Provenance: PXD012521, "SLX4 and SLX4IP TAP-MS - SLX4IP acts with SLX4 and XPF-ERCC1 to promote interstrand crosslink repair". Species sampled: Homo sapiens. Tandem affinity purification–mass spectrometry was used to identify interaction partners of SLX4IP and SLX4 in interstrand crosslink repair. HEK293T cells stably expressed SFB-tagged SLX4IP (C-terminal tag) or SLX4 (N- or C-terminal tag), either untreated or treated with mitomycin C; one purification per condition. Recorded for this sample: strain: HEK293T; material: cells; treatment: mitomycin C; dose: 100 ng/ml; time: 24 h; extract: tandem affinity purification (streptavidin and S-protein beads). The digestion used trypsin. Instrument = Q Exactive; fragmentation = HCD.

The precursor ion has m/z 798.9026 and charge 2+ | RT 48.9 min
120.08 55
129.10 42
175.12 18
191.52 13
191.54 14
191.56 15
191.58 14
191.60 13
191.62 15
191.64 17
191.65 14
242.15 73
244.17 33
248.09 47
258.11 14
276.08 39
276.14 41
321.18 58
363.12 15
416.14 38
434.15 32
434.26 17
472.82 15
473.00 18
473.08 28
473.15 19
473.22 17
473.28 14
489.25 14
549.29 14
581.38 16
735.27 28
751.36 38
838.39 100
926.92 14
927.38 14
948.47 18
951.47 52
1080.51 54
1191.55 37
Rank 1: GALFQEISSN(+0.98)DISSK
Confidence: almost certain
Modified residues: deamidation on N10
Error: +14.2 ppm
Share of listed intensity explained: 52%
Protein match: DNA repair endonuclease XPF (ERCC4, Q92889)
Residues: 773-787
Neutral mass: 1595.791 Da
Order taken from the database: G1-L3, F4-Q5, S9-N10, S13-K15
Identified fragments: 838.39 y8+, 242.15 b3+, 321.18 y3+, 120.08 imm F, 1080.51 y10+, 951.47 y9+, 129.10 y1-H2O+, 276.14 int(FQ), 751.36 y7+, 1191.55 y11-NH3+, 434.26 y4+, 258.11 int(QE), 549.29 y5+